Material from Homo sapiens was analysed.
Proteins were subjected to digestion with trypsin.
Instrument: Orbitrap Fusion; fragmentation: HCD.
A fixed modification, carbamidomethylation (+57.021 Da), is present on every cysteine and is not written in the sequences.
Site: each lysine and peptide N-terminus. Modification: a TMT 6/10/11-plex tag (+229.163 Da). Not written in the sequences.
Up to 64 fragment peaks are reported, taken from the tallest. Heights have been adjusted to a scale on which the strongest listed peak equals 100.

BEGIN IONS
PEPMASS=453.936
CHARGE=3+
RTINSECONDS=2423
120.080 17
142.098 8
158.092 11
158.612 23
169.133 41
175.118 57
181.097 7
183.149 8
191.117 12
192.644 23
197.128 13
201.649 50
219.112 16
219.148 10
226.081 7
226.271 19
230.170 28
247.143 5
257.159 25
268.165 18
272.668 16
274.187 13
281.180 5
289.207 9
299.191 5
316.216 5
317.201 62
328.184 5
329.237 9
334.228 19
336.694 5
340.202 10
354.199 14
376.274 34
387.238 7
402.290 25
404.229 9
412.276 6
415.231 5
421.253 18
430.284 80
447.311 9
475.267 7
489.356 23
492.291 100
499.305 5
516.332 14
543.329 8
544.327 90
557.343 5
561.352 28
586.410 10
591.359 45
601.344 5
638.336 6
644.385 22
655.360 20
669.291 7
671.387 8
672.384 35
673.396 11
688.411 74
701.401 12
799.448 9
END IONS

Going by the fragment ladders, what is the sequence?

Given a precursor m/z of 453.936 and a charge of 3+, the neutral mass equals 1358.786 Da.

y-ion ladder, read starting at the C-terminus, from H2O plus a proton (19.018):
y1 175.118: +156.100 = R
y2 274.187: +99.069 = V
y3 421.253: +147.066 = F
y4 492.291: +71.038 = A
y5 591.359: +99.068 = V
y6 688.411: +97.052 = P
Whole peptide (MH+) minus the last y ion: 671.38 = unidentified residues

b ladder from the N-terminus, baseline proton = 1.007:
b1 317.201: +316.194 = S with the terminal +229.16
b2 430.284: +113.083 = L/I
b3 544.327: +114.043 = N
b4 672.384: +128.057 = Q

Assigned peptide SINQPVAFVR, theoretical mass 1358.787 Da. The steps do not tell L from I, so the letters chosen there are not shown by the ladders.

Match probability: 99%
Explained peaks:
imm F	120.08
y1-17	158.09
internal PV-28	169.13
y1	175.12
internal AF-28	191.12
internal PV	197.13
internal AF	219.11
internal FV-28	219.15
cleaved tag	230.17
internal FV	247.14
y2-17	257.16
internal PVA	268.17
y2	274.19
a1	289.21
b1	317.20
a2	402.29
y3-17	404.23
b2-18	412.28
internal PVAF	415.23
y3	421.25
b2	430.28
y4-17	475.27
y4	492.29
a3	516.33
b3	544.33
y5	591.36
b4-17	655.36
y6-17	671.39
b4	672.38
y6	688.41
y7-17	799.45